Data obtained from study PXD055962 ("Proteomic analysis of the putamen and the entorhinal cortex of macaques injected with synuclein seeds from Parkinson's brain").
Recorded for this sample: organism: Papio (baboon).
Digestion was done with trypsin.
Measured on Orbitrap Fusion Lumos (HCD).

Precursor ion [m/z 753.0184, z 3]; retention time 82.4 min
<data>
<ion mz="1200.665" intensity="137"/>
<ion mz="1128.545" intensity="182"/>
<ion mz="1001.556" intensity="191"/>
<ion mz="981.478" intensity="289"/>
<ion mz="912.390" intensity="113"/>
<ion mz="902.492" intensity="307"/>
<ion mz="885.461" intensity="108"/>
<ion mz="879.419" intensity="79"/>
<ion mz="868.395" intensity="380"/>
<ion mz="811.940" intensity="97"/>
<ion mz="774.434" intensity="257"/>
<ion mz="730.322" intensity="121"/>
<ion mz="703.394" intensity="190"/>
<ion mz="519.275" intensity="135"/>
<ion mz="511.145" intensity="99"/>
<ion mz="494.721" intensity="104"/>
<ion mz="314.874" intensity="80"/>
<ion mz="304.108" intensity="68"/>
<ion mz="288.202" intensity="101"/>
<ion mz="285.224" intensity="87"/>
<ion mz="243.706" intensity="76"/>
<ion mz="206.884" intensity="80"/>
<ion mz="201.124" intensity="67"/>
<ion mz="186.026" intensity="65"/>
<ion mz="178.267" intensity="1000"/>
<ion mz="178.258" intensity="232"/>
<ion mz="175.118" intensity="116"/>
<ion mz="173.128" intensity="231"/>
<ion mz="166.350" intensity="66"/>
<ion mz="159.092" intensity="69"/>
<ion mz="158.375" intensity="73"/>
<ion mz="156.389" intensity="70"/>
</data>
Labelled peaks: 175.118: y1 +R, 288.202: y2 +L, 868.395: y7, 981.478: y8 +L, 1128.545: y9 +F, 730.322: b7
Possible identities:
* ELGDDSLPSSQFLDGMNYLR: 90%
Modified residues: none | Calculated mass: 2256.0369 Da | Precursor mass error: -1.5 ppm | Bond coverage: 6 of 19 | Protein match: Ankyrin 2 (ANK2, A0A2I3MZ30) | Protein positions: 884-903 | Order taken from the database: E1-L7, P8-Q11, D14-Y18